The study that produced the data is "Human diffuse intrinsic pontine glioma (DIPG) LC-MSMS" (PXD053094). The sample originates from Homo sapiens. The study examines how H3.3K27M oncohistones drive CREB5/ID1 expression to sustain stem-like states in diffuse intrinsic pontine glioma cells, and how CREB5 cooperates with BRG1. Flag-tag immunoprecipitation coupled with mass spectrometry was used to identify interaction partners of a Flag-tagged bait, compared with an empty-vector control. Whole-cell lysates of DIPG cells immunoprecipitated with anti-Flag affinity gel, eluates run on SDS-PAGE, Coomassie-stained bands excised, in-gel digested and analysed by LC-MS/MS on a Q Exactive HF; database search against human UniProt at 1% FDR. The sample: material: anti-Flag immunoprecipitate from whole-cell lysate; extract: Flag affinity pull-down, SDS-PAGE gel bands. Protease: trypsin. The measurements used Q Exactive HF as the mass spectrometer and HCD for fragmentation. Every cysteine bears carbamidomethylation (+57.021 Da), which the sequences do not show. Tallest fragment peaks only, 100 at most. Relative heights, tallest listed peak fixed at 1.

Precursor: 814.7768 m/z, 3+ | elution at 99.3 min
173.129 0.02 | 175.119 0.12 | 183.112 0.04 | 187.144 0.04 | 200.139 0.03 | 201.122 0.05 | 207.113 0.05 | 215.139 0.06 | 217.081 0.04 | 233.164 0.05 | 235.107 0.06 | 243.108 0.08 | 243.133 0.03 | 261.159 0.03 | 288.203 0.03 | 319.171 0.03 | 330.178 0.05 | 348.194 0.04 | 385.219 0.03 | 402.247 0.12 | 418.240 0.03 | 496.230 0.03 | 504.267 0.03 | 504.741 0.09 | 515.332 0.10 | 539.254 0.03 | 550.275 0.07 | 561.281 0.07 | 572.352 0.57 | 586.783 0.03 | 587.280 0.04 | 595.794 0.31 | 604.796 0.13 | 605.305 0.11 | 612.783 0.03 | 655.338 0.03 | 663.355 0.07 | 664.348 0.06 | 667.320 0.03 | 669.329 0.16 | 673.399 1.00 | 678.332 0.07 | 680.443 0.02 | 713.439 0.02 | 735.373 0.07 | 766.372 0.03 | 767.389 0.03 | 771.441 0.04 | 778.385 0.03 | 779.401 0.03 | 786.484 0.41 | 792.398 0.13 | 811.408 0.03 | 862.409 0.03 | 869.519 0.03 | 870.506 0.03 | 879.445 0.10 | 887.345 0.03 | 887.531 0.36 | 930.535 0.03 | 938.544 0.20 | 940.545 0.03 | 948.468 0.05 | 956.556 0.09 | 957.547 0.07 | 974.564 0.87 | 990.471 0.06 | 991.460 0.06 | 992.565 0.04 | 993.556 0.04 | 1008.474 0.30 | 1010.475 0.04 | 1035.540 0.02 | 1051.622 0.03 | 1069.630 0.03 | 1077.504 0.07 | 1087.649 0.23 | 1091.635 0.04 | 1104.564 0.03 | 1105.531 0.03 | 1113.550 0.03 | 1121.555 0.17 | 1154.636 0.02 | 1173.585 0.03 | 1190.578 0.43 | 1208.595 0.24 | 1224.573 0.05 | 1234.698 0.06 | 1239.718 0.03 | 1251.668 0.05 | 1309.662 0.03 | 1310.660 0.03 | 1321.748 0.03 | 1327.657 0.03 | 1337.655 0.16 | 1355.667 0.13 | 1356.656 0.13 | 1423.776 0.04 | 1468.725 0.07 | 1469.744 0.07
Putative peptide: NQLGHLESELSFLSTLTGINIR (almost certain)
Mods: none
Monoisotopic mass: 2441.2914 Da
Matched intensity: 80%
Cleavages seen: 18 of 21
Precursor neutral mass: 2441.309 Da
Fragment ions: 173.129 int. LS-CO | 175.119 y1 | 183.112 int. LS-H2O | 187.144 int. TL-CO | 201.122 int. LS | 207.113 int. SF-CO | 215.139 int. TL | 217.081 int. ES | 233.164 int. FL-CO | 235.107 int. SF | 243.108 b2 | 243.133 int. LE | 261.159 int. FL | 288.203 y2 | 348.194 int. LSF | 385.219 y3-NH3 | 402.247 y3 | 496.230 b9-NH3 2+ | 504.741 b9 2+ | 515.332 y4 | 550.275 b5 | 561.281 b10 2+ | 572.352 y5 | 595.794 b11-H2O 2+ | 604.796 b11 2+ | 663.355 b6 | 669.329 b12-H2O 2+ | 673.399 y6 | 678.332 b12 2+ | 778.385 b14 2+ | 786.484 y7 | 792.398 b7 | 862.409 b8-NH3 | 869.519 y8-H2O | 870.506 y8-NH3 | 879.445 b8 | 887.531 y8 | 956.556 y9-H2O | 957.547 y9-NH3 | 974.564 y9 | 990.471 b9-H2O | 991.460 b9-NH3 | 1008.474 b9 | 1035.540 y19-NH3 2+ | 1069.630 y10-H2O | 1087.649 y10 | 1121.555 b10 | 1190.578 b11-H2O | 1208.595 b11 | 1234.698 y11 | 1321.748 y12 | 1327.657 a12 | 1337.655 b12-H2O | 1355.667 b12 | 1468.725 b13